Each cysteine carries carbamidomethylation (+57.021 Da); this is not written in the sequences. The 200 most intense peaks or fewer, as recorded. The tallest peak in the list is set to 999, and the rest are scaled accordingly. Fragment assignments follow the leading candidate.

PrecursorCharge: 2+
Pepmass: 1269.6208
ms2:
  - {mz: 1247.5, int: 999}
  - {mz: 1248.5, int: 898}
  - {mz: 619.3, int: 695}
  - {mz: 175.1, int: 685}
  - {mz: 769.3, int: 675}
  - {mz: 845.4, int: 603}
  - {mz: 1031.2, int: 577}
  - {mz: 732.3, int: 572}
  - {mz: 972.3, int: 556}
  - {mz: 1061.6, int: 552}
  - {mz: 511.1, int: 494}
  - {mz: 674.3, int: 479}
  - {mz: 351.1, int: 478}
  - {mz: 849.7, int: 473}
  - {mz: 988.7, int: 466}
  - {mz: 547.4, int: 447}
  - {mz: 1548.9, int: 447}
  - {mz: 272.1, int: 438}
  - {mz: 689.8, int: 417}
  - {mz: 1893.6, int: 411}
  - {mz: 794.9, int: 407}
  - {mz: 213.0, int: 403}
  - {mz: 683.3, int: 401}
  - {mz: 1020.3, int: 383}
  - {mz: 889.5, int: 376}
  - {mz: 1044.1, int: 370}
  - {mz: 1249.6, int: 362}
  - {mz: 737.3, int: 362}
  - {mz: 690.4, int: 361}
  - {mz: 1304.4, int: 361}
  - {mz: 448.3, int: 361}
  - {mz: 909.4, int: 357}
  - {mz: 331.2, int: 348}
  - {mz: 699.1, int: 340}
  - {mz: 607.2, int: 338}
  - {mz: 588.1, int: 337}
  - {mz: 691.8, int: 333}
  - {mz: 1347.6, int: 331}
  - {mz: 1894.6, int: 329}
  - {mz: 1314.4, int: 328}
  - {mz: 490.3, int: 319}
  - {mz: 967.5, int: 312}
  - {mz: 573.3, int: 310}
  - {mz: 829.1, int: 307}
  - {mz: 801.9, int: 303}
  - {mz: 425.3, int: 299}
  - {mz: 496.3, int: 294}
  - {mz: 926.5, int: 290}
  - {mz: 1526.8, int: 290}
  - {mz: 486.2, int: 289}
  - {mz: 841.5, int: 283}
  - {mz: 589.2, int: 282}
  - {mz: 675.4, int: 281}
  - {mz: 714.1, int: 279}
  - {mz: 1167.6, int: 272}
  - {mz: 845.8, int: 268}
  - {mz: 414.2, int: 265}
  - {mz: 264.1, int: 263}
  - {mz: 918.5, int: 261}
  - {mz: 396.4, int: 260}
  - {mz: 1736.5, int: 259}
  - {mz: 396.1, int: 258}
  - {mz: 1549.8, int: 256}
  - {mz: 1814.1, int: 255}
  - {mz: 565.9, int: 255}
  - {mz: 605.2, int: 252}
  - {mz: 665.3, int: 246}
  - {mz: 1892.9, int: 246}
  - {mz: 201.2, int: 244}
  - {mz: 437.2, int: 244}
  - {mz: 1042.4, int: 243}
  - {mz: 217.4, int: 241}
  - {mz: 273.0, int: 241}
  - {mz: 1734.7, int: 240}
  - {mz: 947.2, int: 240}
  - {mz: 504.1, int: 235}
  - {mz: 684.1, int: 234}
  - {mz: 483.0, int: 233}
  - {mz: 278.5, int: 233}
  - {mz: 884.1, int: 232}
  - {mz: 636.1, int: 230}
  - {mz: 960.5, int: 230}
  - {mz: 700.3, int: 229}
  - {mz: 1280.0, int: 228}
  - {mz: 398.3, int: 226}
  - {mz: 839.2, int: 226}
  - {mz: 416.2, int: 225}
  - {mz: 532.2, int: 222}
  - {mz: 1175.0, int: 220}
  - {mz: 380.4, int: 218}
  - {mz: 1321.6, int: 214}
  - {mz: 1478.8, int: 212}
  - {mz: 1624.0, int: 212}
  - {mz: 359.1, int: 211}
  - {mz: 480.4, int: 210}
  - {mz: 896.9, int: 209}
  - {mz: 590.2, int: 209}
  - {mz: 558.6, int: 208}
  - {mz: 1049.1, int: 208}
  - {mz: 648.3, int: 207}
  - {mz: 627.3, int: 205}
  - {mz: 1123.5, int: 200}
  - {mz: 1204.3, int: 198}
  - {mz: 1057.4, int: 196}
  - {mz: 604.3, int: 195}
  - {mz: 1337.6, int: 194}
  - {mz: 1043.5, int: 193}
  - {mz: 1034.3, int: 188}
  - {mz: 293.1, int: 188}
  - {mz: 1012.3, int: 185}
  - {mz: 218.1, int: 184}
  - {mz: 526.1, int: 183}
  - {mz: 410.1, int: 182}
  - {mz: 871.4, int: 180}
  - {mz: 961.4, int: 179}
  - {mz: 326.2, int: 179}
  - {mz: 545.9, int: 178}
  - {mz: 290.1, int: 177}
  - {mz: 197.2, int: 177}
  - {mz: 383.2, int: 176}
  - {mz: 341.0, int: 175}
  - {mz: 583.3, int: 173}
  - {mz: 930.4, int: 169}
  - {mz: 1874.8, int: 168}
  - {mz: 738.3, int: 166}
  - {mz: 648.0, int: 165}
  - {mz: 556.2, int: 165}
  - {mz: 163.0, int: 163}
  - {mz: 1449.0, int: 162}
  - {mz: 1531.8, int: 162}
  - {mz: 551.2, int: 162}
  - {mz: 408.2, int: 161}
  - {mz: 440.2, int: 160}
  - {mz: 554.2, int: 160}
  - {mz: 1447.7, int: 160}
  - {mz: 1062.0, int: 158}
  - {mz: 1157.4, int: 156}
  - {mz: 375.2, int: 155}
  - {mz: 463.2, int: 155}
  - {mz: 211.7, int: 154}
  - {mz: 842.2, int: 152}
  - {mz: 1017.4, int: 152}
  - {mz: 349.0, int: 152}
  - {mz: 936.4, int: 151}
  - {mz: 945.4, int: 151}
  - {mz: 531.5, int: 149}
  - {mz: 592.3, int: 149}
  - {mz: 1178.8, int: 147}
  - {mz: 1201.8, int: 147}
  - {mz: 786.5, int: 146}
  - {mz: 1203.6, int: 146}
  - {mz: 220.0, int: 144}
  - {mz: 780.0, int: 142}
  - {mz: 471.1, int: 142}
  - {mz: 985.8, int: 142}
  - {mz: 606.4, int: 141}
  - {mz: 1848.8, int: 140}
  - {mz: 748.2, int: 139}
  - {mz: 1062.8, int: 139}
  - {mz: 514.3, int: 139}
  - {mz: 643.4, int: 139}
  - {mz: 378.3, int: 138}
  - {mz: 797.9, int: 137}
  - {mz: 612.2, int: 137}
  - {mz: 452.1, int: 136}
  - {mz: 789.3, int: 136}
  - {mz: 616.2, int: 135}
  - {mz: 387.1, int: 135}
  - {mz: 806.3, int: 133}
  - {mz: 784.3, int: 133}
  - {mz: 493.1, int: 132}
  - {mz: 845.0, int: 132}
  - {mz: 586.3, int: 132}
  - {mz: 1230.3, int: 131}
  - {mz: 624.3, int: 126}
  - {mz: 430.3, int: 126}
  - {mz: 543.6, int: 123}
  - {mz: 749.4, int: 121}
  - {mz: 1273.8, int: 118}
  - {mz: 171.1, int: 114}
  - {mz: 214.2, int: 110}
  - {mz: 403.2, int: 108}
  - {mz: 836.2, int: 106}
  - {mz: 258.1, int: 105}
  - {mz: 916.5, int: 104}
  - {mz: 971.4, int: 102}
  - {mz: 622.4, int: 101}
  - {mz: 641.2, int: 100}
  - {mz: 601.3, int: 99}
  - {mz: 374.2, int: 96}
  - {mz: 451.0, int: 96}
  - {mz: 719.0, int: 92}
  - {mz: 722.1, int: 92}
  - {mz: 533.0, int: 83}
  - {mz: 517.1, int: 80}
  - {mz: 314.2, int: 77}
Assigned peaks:
175.1 → y1 +R
290.1 → y2 +D
403.2 → y3 +L
619.3 → y5 +TD
732.3 → y6 +L
845.4 → y7 +L
960.5 → y8 +D
1061.6 → y9 +T
1247.5 → y10 +W
674.3 → y11++ +V
1447.7 → y12 +T
1548.9 → y13 +T
1734.7 → y14 +W
1892.9 → y16 +GT
947.2 → y16++
171.1 → b2 +VA
440.2 → b5-H2O
786.5 → b9-H2O
972.3 → b10-H2O
430.3 → a5
517.1 → a6
961.4 → y8 M+1
1248.5 → y10 M+1
1549.8 → y13 M+1
Assignment: VAAESSTGTWTTVWTDLLTDLDR, 99%
Elemental formula: C111H172N28O40 | Monoisotopic mass: 2537.2286 Da | Mass error: -0.6 ppm | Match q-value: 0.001 | Protein: Ribulose bisphosphate carboxylase large chain (cbbL, Q10WH6) | Protein positions: 58-80 | Precursor neutral mass: 2537.227 Da | Termini: one end was not made by the enzyme | Order not fixed by the main ion series: V1-A2, A3-T7, G8-T9, T19-D20

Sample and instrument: The sample was obtained from Trichodesmium erythraeum IMS101. Conditions of this sample: strain: IMS101. Digested with trypsin. MS instrument: Orbitrap Fusion. Fragment masses are of low resolution, good to about 0.5 m/z.